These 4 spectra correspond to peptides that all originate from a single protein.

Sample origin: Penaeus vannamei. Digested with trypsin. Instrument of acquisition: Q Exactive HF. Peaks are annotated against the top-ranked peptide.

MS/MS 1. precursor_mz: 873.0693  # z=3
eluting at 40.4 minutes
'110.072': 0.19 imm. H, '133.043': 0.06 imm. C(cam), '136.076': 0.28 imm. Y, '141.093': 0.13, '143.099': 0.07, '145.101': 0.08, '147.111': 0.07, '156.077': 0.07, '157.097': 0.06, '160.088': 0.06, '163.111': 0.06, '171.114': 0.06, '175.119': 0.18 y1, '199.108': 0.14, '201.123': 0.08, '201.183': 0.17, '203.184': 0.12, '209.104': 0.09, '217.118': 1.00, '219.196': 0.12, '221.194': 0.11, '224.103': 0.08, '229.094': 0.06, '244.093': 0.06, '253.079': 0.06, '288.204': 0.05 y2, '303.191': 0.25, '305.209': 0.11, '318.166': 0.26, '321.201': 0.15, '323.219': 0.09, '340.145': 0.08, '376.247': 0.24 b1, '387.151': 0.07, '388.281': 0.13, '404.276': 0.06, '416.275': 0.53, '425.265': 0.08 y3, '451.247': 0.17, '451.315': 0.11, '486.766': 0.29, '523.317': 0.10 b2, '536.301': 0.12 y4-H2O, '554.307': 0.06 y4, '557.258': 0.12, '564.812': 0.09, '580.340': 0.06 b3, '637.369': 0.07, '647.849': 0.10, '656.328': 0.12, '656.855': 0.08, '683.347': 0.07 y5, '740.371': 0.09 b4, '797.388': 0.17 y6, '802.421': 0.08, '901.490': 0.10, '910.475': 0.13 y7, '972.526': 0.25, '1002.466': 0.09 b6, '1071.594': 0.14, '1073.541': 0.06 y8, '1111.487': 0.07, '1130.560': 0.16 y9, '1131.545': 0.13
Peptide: [+304.2054]-AFGC[+57.0215]FDENNQGYINEEHLR (99%)

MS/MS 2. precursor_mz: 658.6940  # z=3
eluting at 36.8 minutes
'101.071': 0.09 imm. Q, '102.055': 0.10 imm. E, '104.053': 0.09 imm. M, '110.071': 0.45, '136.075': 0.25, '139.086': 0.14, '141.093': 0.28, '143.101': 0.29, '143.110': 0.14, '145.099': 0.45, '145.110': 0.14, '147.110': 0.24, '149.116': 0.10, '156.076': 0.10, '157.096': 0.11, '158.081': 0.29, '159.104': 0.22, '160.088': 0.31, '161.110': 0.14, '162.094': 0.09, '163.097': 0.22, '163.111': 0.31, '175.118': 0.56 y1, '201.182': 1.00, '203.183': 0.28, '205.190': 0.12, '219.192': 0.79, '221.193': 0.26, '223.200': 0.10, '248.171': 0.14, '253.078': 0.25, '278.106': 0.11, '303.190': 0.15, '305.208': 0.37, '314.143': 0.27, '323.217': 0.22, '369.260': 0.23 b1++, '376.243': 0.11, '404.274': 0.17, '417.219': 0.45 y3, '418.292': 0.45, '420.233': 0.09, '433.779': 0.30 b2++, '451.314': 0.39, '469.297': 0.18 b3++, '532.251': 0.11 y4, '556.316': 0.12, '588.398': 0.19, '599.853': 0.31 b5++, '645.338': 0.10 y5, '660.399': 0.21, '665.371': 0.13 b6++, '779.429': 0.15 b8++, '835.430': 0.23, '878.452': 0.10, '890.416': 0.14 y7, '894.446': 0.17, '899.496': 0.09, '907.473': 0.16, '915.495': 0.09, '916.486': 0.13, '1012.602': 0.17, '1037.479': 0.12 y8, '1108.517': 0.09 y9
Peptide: [+304.2054]-K[+304.2054]EAFNMIDQNR (99%)

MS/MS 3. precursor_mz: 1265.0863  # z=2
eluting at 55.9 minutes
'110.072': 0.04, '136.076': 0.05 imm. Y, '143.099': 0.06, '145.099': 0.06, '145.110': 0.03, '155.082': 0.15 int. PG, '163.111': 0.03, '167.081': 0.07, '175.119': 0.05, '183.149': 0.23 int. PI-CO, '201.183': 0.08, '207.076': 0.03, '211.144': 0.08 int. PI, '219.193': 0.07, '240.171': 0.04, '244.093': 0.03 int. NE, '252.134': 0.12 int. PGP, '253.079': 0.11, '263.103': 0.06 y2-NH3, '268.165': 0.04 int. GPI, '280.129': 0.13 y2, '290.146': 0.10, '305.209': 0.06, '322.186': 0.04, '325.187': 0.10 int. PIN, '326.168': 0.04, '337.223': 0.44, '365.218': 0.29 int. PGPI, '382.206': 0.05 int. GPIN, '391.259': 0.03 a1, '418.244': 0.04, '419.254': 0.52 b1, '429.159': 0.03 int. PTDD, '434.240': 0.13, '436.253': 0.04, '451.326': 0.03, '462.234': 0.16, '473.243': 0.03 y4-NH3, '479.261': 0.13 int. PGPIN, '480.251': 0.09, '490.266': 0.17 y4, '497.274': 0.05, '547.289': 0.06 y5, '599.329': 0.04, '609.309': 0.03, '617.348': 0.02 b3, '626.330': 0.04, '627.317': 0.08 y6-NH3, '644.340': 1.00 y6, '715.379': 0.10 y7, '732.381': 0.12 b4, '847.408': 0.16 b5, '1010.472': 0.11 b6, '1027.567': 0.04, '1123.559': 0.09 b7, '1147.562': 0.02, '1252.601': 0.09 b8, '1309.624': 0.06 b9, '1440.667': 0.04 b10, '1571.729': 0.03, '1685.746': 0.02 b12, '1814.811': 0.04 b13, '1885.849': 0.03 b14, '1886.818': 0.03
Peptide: [+304.2054]-NPTDDYLEGMMNEAPGPINF (99%)

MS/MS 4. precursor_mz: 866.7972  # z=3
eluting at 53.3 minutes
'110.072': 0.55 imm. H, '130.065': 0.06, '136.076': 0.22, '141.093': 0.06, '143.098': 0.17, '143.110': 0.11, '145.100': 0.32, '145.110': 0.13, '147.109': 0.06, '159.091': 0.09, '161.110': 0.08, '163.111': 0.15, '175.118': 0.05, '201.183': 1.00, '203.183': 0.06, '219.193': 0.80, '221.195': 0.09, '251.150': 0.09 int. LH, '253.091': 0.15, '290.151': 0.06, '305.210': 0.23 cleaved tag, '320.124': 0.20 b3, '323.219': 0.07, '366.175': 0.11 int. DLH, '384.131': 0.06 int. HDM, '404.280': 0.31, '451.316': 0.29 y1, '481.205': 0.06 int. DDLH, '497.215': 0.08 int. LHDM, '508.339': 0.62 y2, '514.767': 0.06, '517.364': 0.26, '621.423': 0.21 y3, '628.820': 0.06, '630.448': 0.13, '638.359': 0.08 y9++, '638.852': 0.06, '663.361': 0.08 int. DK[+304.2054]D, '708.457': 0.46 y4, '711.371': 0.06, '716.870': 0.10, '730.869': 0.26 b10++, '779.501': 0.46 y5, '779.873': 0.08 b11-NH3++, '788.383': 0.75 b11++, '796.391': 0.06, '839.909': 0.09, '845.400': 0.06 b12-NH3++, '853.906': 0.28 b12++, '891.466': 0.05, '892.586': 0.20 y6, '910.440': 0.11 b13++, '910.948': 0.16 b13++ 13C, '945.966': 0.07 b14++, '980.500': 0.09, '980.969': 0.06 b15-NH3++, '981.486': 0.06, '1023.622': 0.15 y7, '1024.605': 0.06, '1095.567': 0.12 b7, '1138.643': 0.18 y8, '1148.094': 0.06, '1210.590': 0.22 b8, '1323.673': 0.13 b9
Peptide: DGFIDK[+304.2054]DDLHDMLASLGK[+304.2054] (99%)

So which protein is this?
Putative myosin regulatory light chain 2 smooth muscle (C7M84_016912, A0A423SLL0).

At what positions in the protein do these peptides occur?
KEAFNMIDQNR (35-45), DGFIDKDDLHDMLASLGK (46-63), NPTDDYLEGMMNEAPGPINF (64-83), AFGCFDENNQGYINEEHLR (106-124).

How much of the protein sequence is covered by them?
In residues: 68 of 172, or 40%.